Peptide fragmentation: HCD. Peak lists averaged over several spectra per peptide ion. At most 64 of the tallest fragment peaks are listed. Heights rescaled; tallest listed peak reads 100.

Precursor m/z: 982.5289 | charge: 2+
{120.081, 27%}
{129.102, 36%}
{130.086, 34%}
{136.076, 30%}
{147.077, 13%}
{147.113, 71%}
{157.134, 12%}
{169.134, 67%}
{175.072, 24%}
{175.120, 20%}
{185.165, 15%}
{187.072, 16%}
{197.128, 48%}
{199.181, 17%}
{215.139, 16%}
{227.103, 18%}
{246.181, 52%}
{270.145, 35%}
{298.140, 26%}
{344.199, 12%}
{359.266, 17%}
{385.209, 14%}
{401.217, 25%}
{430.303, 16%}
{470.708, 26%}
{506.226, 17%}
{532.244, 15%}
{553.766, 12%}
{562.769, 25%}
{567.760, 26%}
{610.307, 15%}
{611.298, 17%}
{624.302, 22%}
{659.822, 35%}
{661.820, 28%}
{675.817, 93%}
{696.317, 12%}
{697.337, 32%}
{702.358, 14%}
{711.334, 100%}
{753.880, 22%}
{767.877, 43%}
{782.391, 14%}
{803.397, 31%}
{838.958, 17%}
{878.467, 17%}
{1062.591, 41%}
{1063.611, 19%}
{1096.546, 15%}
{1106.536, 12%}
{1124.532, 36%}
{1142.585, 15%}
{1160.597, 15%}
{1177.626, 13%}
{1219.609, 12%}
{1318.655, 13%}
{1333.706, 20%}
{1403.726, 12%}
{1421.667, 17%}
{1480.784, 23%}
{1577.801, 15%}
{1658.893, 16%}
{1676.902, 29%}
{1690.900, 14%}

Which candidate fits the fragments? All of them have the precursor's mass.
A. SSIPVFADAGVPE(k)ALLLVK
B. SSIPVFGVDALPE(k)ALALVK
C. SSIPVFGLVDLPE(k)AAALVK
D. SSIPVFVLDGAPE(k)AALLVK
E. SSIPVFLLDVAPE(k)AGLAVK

SSIPVFGVDALPE(k)ALALVK, labeled B. Matched b and y ions: 10 for A, 14 for B, 10 for C, 11 for D and 9 for E.

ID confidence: 99%
Peak identities: Imm-F 120.081, y1-H2O+ 129.102, y1-NH3+ 130.086, a2+ 147.077, y1+ 147.113, b2+ 175.072, y2+ 246.181, b3-H2O+ 270.145, internal-PVF 344.199, y3+ 359.266, b4+ 385.209, internal-PVFG 401.217, y4+ 430.303, y16++ 838.958, y8+ 878.467, y10+ 1062.591, y10+ iso1 1063.611, y11-NH3+ 1160.597, y11+ 1177.626, y13+ 1333.706, b14+ 1421.667, y14+ 1480.784, y16-H2O+ 1658.893, y16+ 1676.902